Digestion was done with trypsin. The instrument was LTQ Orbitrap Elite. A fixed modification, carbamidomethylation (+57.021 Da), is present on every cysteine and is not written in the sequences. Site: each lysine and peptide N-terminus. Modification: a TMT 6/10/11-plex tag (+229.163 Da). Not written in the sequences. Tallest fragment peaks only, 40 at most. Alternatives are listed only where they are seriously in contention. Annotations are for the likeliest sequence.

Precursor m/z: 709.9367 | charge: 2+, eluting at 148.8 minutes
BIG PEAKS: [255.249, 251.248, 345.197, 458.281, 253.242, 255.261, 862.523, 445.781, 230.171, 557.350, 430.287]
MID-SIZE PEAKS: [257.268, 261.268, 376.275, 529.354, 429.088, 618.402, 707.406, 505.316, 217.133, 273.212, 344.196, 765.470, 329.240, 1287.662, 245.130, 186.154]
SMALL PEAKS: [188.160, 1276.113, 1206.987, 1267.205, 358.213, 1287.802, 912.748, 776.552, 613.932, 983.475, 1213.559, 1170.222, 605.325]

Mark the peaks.
- intact tag, 230.171
- internal VPF, 344.196
- b1, 345.197
- internal PFL, 358.213
- y1, 376.275
- a2, 430.287
- b2, 458.281
- y2, 505.316
- a3, 529.354
- b3, 557.350
- y3, 618.402
- y4, 765.470
- y5, 862.523

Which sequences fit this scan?
DLVPFLEK (0.99)

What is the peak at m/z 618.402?
It is y3 at m/z 618.402: the last 3 residues (LEK), charge 1+.